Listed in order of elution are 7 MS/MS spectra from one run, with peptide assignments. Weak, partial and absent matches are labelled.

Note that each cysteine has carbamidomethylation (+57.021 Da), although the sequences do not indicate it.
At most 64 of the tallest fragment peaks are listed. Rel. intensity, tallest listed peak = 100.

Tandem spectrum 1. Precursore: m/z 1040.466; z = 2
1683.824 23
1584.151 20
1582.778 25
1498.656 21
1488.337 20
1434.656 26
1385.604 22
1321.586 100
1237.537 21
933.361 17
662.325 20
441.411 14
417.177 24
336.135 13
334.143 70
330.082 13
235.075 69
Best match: M[Oxidation]SVTFIGNNTCIQEM[Oxidation]FR (prob. 90%)
Observed mass: 2078.917 Da
Fragment ions:
b3	334.143
b2	235.075
b4-H2O	417.177
y11	1385.604
y12	1498.656
y5-CH4SO	662.325

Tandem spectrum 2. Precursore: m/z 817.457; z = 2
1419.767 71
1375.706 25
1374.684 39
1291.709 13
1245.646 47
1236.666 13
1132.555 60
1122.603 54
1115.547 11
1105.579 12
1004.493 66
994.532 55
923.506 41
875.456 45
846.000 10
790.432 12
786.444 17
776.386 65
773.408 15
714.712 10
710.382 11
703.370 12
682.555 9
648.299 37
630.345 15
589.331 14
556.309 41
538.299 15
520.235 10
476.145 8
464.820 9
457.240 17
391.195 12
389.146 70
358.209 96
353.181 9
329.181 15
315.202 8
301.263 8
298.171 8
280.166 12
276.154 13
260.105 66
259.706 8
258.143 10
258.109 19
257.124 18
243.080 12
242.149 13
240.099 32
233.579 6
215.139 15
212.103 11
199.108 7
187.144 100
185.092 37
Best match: TLPSIQAHRPASVEK (prob. 99%)
Protein match: Starmaker (LMXM_25_1820, E9AXR4)
Protein's organism: Leishmania mexicana
Observed mass: 1632.899 Da
Fragment ions:
a2	187.144
y13	1419.767
y9	994.532
y10	1122.603
y8	923.506
y7	786.444
int(SIQ)	329.181
y6	630.345
b2	215.139
y2	276.154
y10-NH3	1105.579
y13^2	710.382
y2-H2O	258.143

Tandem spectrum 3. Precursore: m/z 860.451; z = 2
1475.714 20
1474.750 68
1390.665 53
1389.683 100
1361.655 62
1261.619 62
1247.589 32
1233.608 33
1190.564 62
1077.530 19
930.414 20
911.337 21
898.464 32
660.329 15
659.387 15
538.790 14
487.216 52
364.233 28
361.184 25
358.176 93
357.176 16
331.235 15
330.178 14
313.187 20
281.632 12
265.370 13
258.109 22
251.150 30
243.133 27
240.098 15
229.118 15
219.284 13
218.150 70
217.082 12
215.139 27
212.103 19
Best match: IEEQRIEYEAQLAK (prob. 90%)
Protein match: adenylate cyclase (LMXM_05_0050, E9AKA9)
Protein's organism: Leishmania mexicana
Observed mass: 1718.887 Da
Fragment ions:
b11	1389.683
y2	218.150
b10	1261.619
b9	1190.564
a10	1233.608
b7	898.464
a2	215.139
b2	243.133
int(AQL)	313.187
y3	331.235

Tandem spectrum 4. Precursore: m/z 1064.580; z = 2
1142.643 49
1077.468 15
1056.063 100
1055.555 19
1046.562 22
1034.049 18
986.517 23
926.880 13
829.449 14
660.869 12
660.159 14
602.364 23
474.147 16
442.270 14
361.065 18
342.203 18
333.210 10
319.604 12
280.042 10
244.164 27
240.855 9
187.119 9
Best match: SQLRTERDQLAVENTVLR (prob. 60%); something unlisted (prob. 40%)
Observed mass: 2127.145 Da
Fragment ions:
parent-NH3^2	1056.063
y10	1142.643
b8	986.517
y5	602.364
parent-H2O^2	1055.555

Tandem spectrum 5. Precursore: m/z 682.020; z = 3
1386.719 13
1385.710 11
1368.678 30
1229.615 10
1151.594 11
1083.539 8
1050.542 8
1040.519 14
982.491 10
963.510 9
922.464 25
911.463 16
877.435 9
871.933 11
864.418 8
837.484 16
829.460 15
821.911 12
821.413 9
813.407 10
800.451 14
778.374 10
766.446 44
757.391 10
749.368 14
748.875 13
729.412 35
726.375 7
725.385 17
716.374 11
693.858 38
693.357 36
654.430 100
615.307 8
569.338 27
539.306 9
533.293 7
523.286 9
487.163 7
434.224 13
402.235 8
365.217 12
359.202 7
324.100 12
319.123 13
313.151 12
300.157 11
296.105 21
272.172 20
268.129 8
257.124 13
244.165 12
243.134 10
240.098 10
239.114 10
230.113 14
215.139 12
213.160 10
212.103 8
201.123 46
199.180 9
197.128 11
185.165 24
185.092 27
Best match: TVTTQQPSTTAWWQRPR (prob. 90%)
Protein match: Ubiquitin-like domain-containing protein (LMXM_20_1450, E9AUT4)
Protein's organism: Leishmania mexicana
Observed mass: 2043.038 Da
Fragment ions:
b2	201.123
y11^2 isotope	693.858
y11^2	693.357
y11-NH3	1368.678
y15^2	922.464
y2	272.172
y5-NH3	725.385
y6-NH3	911.463
y12-NH3^2	748.875
y11 isotope	1386.719
int(QPS)	313.151
y13^2 isotope	821.911
y14^2	871.933
y11	1385.710
y12^2	757.391
y7-NH3	982.491
y13^2	821.413
y4-NH3	539.306
y15^3	615.307
y8-NH3	1083.539

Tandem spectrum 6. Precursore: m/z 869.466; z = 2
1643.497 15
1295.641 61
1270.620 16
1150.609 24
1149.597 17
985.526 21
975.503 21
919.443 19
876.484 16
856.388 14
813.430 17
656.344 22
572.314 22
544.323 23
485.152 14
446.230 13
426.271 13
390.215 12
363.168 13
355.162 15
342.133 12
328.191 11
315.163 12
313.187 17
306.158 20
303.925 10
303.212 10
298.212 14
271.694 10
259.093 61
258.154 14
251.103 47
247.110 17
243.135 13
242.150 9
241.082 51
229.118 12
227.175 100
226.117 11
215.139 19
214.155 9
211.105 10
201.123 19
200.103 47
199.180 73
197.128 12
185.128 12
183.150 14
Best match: ILAQYFTEVENVRR (prob. 90%)
Protein match: Dynein heavy chain (LMXM_33_3880, E9B5I1)
Protein's organism: Leishmania mexicana
Observed mass: 1736.917 Da
Fragment ions:
b2	227.175
a2	199.180
y10-NH3	1295.641
y9 isotope	1150.609
y5-NH3	656.344
int(LAQ)	313.187
y9	1149.597
b3	298.212
int(AQY)	363.168
b4	426.271

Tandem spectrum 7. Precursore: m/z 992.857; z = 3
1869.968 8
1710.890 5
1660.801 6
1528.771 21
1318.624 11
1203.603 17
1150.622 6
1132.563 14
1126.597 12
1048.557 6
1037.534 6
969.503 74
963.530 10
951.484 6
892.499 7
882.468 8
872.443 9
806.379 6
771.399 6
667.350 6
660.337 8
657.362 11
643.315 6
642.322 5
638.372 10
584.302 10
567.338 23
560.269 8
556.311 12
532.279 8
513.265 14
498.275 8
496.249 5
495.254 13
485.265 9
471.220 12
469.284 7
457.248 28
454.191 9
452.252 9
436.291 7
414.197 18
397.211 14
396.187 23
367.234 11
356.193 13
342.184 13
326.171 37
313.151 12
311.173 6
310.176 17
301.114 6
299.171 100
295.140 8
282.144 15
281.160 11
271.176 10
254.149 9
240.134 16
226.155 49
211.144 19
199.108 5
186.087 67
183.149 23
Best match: NAILGIDNAPKPIMPLDAYPTNTVFYK (prob. 99%)
Protein match: Flagellar attachment zone protein 1 conserved domain-containing protein (LMXM_26_1960, E9AYH6)
Protein's organism: Leishmania mexicana
Observed mass: 2975.549 Da
Fragment ions:
b3	299.171
y8	969.503
b2	186.087
int(PK)	226.155
int(PLD)	326.171
y3	457.248
int(PI-CO)	183.149
y13	1528.771
int(PI)	211.144
int(IDNA)	414.197
y2	310.176
y10	1203.603
b3-NH3	282.144
int(PLDA)	397.211
y9	1132.563
int(PTNTV)	513.265
int(PIM)	342.184
y4	556.311
int(PTN)	313.151
y11	1318.624
b3-H2O	281.160
y5	657.362
a3	271.176
y8^2	485.265
y7	872.443
b5-NH3	452.252
int(PLDAY)	560.269
int(PTNTVF)	660.337
y16	1869.968
int(PTN-H2O)	295.140
b9	882.468
b5	469.284
int(PKPI)	436.291
y8-H2O	951.484
int(DNA)	301.114
y6	771.399
int(PIMPLD)	667.350
int(PT)	199.108

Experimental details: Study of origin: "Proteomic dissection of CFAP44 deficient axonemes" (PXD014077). Taxon: Leishmania mexicana MHOM/GT/2001/U1103. Recorded for this sample: strain: MHOM/GT/2001/U1103 Cas9 T7; material: flagellar skeletons (axonemes) of promastigotes; genotype: parental (Cas9 T7); extract: detergent- and salt-insoluble flagellar skeleton fraction. The proteins were cleaved with trypsin. Mass spectrometer Q Exactive, fragmentation HCD.